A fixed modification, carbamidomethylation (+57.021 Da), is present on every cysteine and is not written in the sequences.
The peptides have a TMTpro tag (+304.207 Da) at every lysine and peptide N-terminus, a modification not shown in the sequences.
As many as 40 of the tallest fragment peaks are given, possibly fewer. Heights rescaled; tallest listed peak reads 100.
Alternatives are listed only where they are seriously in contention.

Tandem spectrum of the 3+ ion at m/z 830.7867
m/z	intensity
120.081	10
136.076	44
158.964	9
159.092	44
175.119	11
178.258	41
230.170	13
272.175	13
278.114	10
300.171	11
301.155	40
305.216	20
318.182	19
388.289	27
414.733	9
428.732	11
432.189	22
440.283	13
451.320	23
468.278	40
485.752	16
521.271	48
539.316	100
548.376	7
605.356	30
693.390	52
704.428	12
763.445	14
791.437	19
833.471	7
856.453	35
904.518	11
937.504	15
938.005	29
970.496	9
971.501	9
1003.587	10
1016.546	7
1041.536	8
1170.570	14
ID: YAPGYNAEVGDKWIWL
Confidence in the match: 99%
Chemical formula: C107[13C]14H174N22[15N]4O30
Calculated mass: 2489.3240 Da
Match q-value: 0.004
Source protein: NADH dehydrogenase [ubiquinone] 1 alpha subcomplex subunit 10, mitochondrial (Ndufa10, Q99LC3)
Location: 339-354
Protein's organism: Mus musculus
Cleavage: one end was not made by the enzyme
Order taken from the database: P3-G4, V9-K12, W13-I14, W15-L16
Fragment assignments: 318.182 = y2 | 468.278 = b1 | 539.316 = b2 | 693.390 = b4 | 856.453 = b5 | 970.496 = b6 | 1041.536 = b7 | 1170.570 = b8 | 937.504 = b12^2 | 300.171 = y2-H2O | 440.283 = a1 | 278.114 = YN internal | 432.189 = PGYN internal | 605.356 = GDK internal | 704.428 = VGDK internal | 791.437 = GDKW internal | 136.076 = imm Y | 159.092 = imm W | 305.216 = cleaved tag | 938.005 = b12^2 isotope | 971.501 = b6 isotope

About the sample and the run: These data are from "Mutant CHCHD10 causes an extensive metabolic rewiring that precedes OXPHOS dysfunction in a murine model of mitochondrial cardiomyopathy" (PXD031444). Taxonomy: Mus musculus. Sample conditions: material: heart. Enzyme used for proteolysis: trypsin. Data were collected with HCD fragmentation on Orbitrap Fusion Lumos.